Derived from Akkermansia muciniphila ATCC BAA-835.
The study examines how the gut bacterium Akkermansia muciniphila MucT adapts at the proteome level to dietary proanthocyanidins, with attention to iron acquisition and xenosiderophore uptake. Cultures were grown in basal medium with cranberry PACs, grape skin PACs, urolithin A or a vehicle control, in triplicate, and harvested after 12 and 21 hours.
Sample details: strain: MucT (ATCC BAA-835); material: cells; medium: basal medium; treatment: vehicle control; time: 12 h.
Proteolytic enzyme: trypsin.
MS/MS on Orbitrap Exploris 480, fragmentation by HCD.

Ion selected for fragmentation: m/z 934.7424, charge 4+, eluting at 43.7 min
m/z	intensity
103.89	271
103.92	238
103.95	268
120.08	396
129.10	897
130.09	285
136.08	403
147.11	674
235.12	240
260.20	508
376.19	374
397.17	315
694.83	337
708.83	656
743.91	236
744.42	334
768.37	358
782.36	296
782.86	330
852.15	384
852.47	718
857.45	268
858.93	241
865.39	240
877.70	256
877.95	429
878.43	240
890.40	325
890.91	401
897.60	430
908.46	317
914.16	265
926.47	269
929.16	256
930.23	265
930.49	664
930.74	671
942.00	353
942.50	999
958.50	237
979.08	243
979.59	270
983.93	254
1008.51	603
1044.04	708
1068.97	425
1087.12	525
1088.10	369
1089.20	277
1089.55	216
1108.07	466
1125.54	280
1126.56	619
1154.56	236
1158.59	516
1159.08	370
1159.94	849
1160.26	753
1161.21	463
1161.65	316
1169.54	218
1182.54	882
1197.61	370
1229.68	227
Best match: FGGFGRQDVSMPHFTDGEGNLSLYLLPRTALVLK
ID confidence: 0.90
Elemental formula: C170H263N45O48S; Error: +4.3 ppm; Share of listed intensity explained: 40%; Bonds covered: 9 of 33; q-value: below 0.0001; Taxon: Akkermansia muciniphila
Fragment annotation: 129.10 (y1-H2O), 1182.54 (b11), 852.47 (y23+++ isotope), 147.11 (y1), 930.74 (precursor-NH3++++ isotope), 930.49 (precursor-NH3++++), 708.83 (b13++), 1126.56 (b31+++), 1087.12 (y20++), 260.20 (y2), 1068.97 (b20++), 136.08 (imm. Y), 120.08 (imm. F), 852.15 (y23+++), 782.86 (b14++ isotope), 890.40 (b16++), 782.36 (b14++), 130.09 (y1-NH3), 930.23 (precursor-H2O++++), 979.08 (y18++), 865.39 (b8)